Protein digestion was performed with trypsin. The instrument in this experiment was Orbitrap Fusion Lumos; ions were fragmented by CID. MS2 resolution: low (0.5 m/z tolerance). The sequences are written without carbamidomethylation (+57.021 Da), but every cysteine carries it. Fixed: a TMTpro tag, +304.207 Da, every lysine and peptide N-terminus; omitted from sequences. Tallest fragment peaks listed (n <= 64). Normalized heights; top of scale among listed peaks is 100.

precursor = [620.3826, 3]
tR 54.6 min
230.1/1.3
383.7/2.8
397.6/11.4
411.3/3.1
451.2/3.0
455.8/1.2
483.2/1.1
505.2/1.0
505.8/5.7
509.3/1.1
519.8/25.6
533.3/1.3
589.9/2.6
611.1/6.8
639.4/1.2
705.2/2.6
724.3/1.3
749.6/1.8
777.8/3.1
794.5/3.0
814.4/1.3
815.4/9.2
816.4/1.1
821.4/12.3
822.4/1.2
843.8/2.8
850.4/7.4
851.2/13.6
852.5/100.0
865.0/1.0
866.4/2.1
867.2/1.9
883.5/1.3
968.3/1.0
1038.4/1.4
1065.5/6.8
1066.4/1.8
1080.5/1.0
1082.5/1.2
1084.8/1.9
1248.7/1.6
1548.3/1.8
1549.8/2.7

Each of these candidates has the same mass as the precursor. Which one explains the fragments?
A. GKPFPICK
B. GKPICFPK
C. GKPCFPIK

(A)

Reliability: 99%
Peak labels: 397.6 = b2^2, 411.3 = y4^2, 451.2 = y1, 519.8 = b4^2, 705.2 = b7^2, 724.3 = y3, 794.5 = b2, 821.4 = y4, 822.4 = y4 M+1, 1065.5 = y6, 1066.4 = y6 M+1, 1248.7 = b6